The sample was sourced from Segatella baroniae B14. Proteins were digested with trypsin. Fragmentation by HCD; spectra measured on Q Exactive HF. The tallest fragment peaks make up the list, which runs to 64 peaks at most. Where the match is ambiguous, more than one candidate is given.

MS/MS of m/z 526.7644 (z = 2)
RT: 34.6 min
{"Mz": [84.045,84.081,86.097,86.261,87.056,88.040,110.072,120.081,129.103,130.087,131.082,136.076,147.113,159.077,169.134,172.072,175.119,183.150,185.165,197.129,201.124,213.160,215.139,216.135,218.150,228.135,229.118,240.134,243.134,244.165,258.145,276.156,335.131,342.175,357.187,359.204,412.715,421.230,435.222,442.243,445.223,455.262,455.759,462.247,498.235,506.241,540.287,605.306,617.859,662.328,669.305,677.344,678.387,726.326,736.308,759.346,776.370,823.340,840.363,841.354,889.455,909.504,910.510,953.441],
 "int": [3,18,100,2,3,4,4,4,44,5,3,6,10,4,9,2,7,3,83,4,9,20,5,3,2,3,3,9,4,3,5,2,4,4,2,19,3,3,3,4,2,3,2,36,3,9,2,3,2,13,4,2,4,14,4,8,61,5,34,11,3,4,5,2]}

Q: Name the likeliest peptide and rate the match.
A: VINGYM(+15.99)PSR (prob. 0.99)

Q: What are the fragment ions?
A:
86.097,Imm-L/I
87.056,Imm-N
136.076,Imm-Y
172.072,internal NG
175.119,y1
185.165,a2
213.160,b2
228.135,internal IN
342.175,y3-NH3
359.204,y3
442.243,y4-CH4SO
506.241,y4
605.306,y5-CH4SO
662.328,y6-CH4SO
669.305,y5
726.326,y6
776.370,y7-CH4SO
823.340,y7-NH3
840.363,y7
889.455,y8-CH4SO

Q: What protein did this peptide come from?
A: Putative alkaline phosphatase (PBR_0795, D8E0H0), residues 403 to 411.